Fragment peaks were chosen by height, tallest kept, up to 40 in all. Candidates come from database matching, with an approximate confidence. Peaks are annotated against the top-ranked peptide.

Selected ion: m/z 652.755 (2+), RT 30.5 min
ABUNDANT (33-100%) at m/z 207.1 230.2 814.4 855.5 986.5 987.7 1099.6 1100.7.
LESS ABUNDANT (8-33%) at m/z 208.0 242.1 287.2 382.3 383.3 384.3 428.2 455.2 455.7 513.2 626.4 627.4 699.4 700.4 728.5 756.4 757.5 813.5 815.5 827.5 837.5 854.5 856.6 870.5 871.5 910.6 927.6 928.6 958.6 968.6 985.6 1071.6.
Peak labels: 207.1 y2 +TS; 230.2 b3 +DGG; 287.2 b4 +G; 854.5 b9; 985.6 b10 +M; 455.2 b6-18; 699.4 b8-18
Candidate peptides: {"DGGGGEEDHMITS": "weak"}
Observed mass: 1303.495 Da

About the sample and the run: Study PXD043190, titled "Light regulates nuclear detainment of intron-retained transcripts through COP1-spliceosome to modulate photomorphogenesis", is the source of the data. The sample derives from Arabidopsis thaliana. Conditions of this sample: genotype: DCS4 overexpression (Flag tag); treatment: immunoprecipitation bait DCS4 (Flag tag). enzyme=trypsin. Spectra were recorded on Orbitrap Fusion using HCD fragmentation. Fragments were measured at unit resolution, so match them within 0.5 m/z.